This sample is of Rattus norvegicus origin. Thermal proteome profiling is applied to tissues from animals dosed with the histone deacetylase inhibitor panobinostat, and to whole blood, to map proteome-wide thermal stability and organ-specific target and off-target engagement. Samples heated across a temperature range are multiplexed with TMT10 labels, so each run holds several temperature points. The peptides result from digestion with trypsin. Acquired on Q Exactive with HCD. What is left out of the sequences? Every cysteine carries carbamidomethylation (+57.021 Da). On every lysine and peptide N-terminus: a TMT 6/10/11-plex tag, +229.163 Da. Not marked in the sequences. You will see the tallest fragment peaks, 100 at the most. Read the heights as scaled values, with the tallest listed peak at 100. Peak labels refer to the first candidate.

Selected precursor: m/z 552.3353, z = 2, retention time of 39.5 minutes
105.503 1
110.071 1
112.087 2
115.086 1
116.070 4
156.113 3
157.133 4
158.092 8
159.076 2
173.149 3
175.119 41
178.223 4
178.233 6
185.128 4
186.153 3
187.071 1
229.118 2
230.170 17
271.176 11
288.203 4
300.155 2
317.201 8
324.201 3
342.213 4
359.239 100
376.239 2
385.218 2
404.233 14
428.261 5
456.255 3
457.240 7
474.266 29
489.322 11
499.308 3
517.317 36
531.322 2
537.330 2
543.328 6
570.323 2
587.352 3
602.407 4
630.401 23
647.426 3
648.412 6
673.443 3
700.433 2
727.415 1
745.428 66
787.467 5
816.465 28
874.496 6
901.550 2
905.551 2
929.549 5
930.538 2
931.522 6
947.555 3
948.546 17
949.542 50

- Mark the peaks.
  immonium R-NH3 = 112.087; int AL-CO = 157.133; y(1)-NH3 = 158.092; int N[Deamidated]A-CO = 159.076; y(1) = 175.119; int AL = 185.128; int N[Deamidated]A = 187.071; int IN[Deamidated] = 229.118; whole tag = 230.170; y(2)-NH3 = 271.176; y(2) = 288.203; int IN[Deamidated]A = 300.155; b(1) = 317.201; y(3)-NH3 = 342.213; y(3) = 359.239; a(2) = 376.239; b(2) = 404.233; y(4)-H2O = 456.255; y(4)-NH3 = 457.240; y(4) = 474.266; a(3) = 489.322; b(3)-H2O = 499.308; b(3) = 517.317; parent-H2O++ = 543.328; y(5)-NH3 = 570.323; y(5) = 587.352; a(4) = 602.407; b(4) = 630.401; y(6) = 700.433; b(5)-H2O = 727.415; b(5) = 745.428; y(7) = 787.467; b(6) = 816.465; a(7) = 901.550; b(7) = 929.549

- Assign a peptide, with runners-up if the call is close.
  SSLIN[Deamidated]ALR, 0.99

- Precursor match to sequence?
  Referenced to the computed m/z of 552.3347, the error is +1.0 ppm.